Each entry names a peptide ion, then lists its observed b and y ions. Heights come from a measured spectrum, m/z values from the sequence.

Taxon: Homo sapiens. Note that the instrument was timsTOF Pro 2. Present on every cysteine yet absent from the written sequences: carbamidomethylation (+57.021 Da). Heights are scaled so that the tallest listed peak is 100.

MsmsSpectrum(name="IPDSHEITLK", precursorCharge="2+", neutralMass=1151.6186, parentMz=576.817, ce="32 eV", peaks=[(326.171, 58, "b3"), (361.245, 56, "y3"), (474.329, 78, "y4"), (603.371, 61, "y5"), (679.305, 100, "b6"), (792.389, 21, "b7"), (827.462, 29, "y7"), (893.436, 30, "b8"), (942.489, 52, "y8"), (1039.542, 93, "y9")])

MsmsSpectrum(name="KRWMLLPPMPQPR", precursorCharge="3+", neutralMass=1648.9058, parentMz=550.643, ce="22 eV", peaks=[(301.665, 27, "b4^2"), (411.718, 50, "y7^2"), (414.749, 20, "b6^2"), (468.260, 59, "y8^2"), (524.802, 23, "y9^2"), (590.323, 22, "y10^2"), (602.323, 30, "b4"), (715.407, 100, "b5"), (725.376, 18, "y6"), (738.404, 14, "b12^2"), (822.429, 19, "y7"), (828.491, 13, "b6"), (935.513, 26, "y8"), (1048.597, 12, "y9")])

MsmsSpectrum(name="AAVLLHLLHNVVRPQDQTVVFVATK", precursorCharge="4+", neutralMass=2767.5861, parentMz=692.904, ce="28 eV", peaks=[(248.160, 86, "y2"), (319.198, 52, "y3"), (332.705, 87, "y6^2"), (418.266, 47, "y4"), (468.318, 74, "b5"), (484.806, 98, "b9^2"), (541.827, 87, "b10^2"), (565.334, 71, "y5"), (664.403, 91, "y6"), (718.461, 60, "b7"), (763.471, 26, "y7"), (831.545, 16, "b8"), (901.002, 99, "y16^2"), (953.044, 70, "b17^2"), (969.531, 80, "y17^2"), (1003.568, 78, "b18^2"), (1053.103, 77, "b19^2"), (1082.615, 56, "y19^2"), (1176.171, 100, "b21^2")])

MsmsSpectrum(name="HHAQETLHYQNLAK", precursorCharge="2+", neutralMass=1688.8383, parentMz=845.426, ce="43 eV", peaks=[(445.277, 100, "y4"), (603.263, 83, "b5"), (817.395, 67, "b7"), (873.458, 40, "y7"), (954.454, 58, "b8"), (1117.517, 44, "b9"), (1245.576, 51, "b10")])

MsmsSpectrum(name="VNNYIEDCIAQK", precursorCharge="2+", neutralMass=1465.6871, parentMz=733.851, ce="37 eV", peaks=[(275.171, 45, "y2"), (328.162, 37, "b3"), (346.208, 26, "y3"), (491.225, 39, "b4"), (619.323, 58, "y5"), (733.352, 40, "b6"), (734.350, 100, "y6"), (863.393, 99, "y7"), (976.477, 64, "y8"), (1008.409, 10, "b8"), (1121.493, 33, "b9"), (1139.540, 25, "y9"), (1253.583, 27, "y10"), (1367.626, 12, "y11")])

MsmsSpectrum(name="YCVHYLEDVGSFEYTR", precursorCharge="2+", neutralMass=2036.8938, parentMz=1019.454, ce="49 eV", peaks=[(324.101, 91, "b2"), (423.170, 46, "b3"), (560.229, 47, "b4"), (568.273, 50, "y4"), (715.341, 100, "y5"), (723.292, 64, "b5"), (836.376, 38, "b6"), (859.394, 52, "y7"), (958.463, 32, "y8"), (965.419, 51, "b7"), (1080.446, 59, "b8"), (1202.532, 69, "y10"), (1478.680, 39, "y12")])

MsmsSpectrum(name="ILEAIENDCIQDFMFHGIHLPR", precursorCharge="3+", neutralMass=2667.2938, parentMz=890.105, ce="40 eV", peaks=[(227.175, 64, "b2"), (346.714, 50, "y6^2"), (356.218, 63, "b3"), (415.243, 80, "y7^2"), (427.255, 100, "b4"), (522.315, 59, "y4"), (540.339, 61, "b5"), (627.832, 32, "y10^2"), (635.399, 26, "y5"), (669.382, 42, "b6"), (692.420, 64, "y6"), (749.375, 53, "y12^2"), (805.917, 36, "y13^2"), (829.479, 34, "y7"), (885.932, 47, "y14^2"), (943.445, 67, "y15^2"), (976.548, 19, "y8"), (1000.467, 55, "y16^2"), (1058.482, 40, "b9"), (1064.988, 76, "y17^2"), (1107.588, 34, "y9"), (1121.530, 37, "y18^2"), (1157.049, 34, "y19^2"), (1221.570, 81, "y20^2"), (1278.112, 42, "y21^2")])

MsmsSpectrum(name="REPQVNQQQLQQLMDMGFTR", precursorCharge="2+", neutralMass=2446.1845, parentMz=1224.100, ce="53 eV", peaks=[(611.297, 100, "y5"), (857.364, 91, "y7"), (980.491, 56, "b8"), (1221.633, 40, "b10"), (1226.566, 60, "y10"), (1349.692, 44, "b11")])

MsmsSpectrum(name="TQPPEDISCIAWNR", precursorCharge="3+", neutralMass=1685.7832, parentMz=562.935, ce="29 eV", peaks=[(475.241, 68, "y3"), (546.278, 22, "y4"), (659.362, 48, "y5"), (729.346, 14, "y12^2"), (781.373, 100, "b7"), (819.393, 42, "y6"), (868.405, 86, "b8"), (906.425, 59, "y7"), (1019.509, 37, "y8"), (1141.519, 43, "b10")])

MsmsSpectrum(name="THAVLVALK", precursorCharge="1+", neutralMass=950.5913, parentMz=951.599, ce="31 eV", peaks=[(409.219, 59, "b4"), (543.386, 100, "y5"), (621.372, 97, "b6"), (692.409, 40, "b7"), (713.492, 95, "y7")])